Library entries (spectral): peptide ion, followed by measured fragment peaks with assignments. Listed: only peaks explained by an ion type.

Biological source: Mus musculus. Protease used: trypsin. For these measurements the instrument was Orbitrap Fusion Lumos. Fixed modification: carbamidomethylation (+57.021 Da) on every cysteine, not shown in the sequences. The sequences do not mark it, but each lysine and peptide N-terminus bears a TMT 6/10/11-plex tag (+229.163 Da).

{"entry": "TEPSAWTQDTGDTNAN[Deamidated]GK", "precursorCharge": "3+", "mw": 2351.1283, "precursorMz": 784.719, "peaks": [[230.171, 999, "intact tag"], [715.383, 775, "b5+"], [433.298, 683, "y2+"], [460.261, 600, "b2+"], [159.092, 547, "Imm-W"], [548.325, 445, "y3+"], [376.276, 313, "y1+"], [687.388, 299, "a5+"], [644.346, 291, "b4+"], [619.362, 275, "y4+"], [873.466, 230, "a6+"], [626.335, 198, "b4-H2O+"], [230.114, 197, "internal-TQ"], [901.463, 194, "b6+"], [733.406, 194, "y5+"], [331.218, 187, "b1+"], [697.372, 131, "b5-H2O+"], [432.266, 126, "a2+"], [1006.501, 123, "y8+"], [1002.511, 112, "b7+"], [834.452, 104, "y6+"], [345.141, 87, "internal-TQD"], [216.099, 80, "internal-TN"], [256.130, 68, "internal-PSA"], [199.071, 67, "internal-DT-H2O"], [984.502, 66, "b7-H2O+"], [949.479, 59, "y7+"], [217.082, 58, "internal-DT"], [1245.596, 50, "b9+"], [274.103, 49, "internal-DTG"], [159.076, 44, "internal-SA"]]}
Estimated probability: 0.99

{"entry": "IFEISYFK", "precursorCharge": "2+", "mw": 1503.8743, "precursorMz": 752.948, "peaks": [[230.171, 999, "intact tag"], [619.366, 369, "b3+"], [343.255, 326, "b1+"], [315.260, 293, "a1+"], [376.277, 227, "y1+"], [523.345, 167, "y2+"], [773.441, 166, "y4+"], [490.324, 133, "b2+"], [819.483, 122, "b5+"], [120.081, 112, "Imm-F"], [732.451, 106, "b4+"], [591.371, 100, "a3+"], [686.409, 89, "y3+"], [1162.636, 88, "y7+"], [136.076, 84, "Imm-Y"], [886.525, 76, "y5+"], [277.119, 64, "internal-FE"], [801.472, 51, "b5-H2O+"], [1015.567, 48, "y6+"], [964.535, 39, "b6-H2O+"], [462.329, 38, "a2+"], [704.456, 35, "a4+"], [954.551, 29, "a6+"], [982.546, 28, "b6+"], [249.124, 24, "internal-FE-CO"], [390.203, 21, "internal-FEI"], [791.488, 15, "a5+"], [1129.615, 12, "b7+"], [201.124, 11, "internal-IS"]]}
Estimated probability: 0.99

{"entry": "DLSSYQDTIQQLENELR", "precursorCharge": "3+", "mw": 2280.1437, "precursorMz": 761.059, "peaks": [[632.347, 999, "b4+"], [136.076, 716, "Imm-Y"], [230.171, 480, "intact tag"], [175.119, 442, "y1+"], [614.335, 408, "b4-H2O+"], [545.315, 395, "b3+"], [1038.493, 395, "b7+"], [795.410, 369, "b5+"], [345.198, 343, "b1+"], [1029.532, 319, "y8+"], [244.093, 311, "internal-QD"], [288.204, 286, "y2+"], [531.290, 283, "y4+"], [901.475, 261, "y7+"], [773.414, 249, "y6+"], [1012.513, 238, "y8-NH3+"], [923.467, 233, "b6+"], [1121.530, 230, "b8-H2O+"], [458.282, 213, "b2+"], [1139.542, 212, "b8+"], [660.333, 205, "y5+"], [883.460, 202, "y7-H2O+"], [604.352, 179, "a4+"], [767.414, 175, "a5+"], [1011.531, 110, "y8-H2O+"], [158.093, 102, "y1-NH3+"]]}
Estimated probability: 0.99